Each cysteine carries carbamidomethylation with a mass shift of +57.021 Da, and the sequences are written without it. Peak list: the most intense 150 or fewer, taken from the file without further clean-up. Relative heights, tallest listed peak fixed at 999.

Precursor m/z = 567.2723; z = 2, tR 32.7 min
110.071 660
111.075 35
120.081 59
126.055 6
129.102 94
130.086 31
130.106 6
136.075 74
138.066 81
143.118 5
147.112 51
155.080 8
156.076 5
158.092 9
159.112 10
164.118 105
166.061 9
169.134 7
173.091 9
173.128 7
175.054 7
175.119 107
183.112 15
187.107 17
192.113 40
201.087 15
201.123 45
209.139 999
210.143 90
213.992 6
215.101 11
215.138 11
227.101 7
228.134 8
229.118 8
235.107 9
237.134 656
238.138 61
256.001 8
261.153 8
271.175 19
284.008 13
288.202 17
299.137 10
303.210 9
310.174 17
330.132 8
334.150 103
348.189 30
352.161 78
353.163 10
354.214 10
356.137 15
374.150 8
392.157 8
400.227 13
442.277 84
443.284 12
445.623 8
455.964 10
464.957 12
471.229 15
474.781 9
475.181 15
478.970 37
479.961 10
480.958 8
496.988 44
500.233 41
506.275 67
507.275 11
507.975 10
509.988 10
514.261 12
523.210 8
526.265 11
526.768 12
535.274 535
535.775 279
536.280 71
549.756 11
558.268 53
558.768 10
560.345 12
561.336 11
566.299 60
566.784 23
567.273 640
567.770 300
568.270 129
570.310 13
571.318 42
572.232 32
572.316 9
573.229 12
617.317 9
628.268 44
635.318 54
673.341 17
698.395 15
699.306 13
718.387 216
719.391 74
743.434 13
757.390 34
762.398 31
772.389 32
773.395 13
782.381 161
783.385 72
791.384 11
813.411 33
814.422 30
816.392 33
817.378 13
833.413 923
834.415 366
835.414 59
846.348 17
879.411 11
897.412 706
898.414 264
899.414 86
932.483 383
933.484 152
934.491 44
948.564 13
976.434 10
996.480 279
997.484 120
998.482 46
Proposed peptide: HVDFEAM[Oxidation]LR
Confidence: 0.99
Formula: C49H76N14O15S; Monoisotopic mass: 1132.5335 Da; Precursor mass error: -3.1 ppm; Explained intensity: 85%; Cleavages seen: 8 of 8; Source protein: Splicing factor YJU2 (YJU2, Q9BW85); Residues: 166-174; Protein's organism: Homo sapiens; Observed mass: 1132.530 Da; Order taken from the database: none
Fragment annotation: 110.071 [imm H], 111.075 [imm H iso1], 120.081 [imm F], 158.092 [y(1)-NH3], 173.091 [int. EA-CO], 175.119 [y(1)], 187.107 [int. VD-CO], 201.087 [int. EA], 209.139 [a(2)], 210.143 [a(2) iso1], 215.101 [int. VD], 237.134 [b(2)], 238.138 [b(2) iso1], 271.175 [y(2)-NH3], 288.202 [y(2)], 334.150 [b(3)-H2O], 352.161 [b(3)], 353.163 [b(3) iso1], 442.277 [y(4)-CH4SO], 443.284 [y(4)-CH4SO iso1], 506.275 [y(4)], 507.275 [y(4) iso1], 535.274 [prec-CH4SO²⁺], 535.775 [prec-CH4SO²⁺ iso1], 536.280 [prec-CH4SO²⁺ iso2], 558.268 [prec-H2O²⁺], 558.768 [prec-H2O²⁺ iso1], 567.273 [prec²⁺], 567.770 [prec²⁺ iso1], 568.270 [prec²⁺ iso2], 571.318 [y(5)-CH4SO], 572.316 [y(5)-CH4SO iso1], 628.268 [b(5)], 635.318 [y(5)], 699.306 [b(6)], 718.387 [y(6)-CH4SO], 719.391 [y(6)-CH4SO iso1], 782.381 [y(6)], 783.385 [y(6) iso1], 833.413 [y(7)-CH4SO], 834.415 [y(7)-CH4SO iso1], 835.414 [y(7)-CH4SO iso2], 846.348 [b(7)], 897.412 [y(7)], 898.414 [y(7) iso1], 899.414 [y(7) iso2], 932.483 [y(8)-CH4SO], 933.484 [y(8)-CH4SO iso1], 934.491 [y(8)-CH4SO iso2], 996.480 [y(8)], 997.484 [y(8) iso1], 998.482 [y(8) iso2]

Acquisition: The sample is from Homo sapiens. Peptide fragmentation: HCD.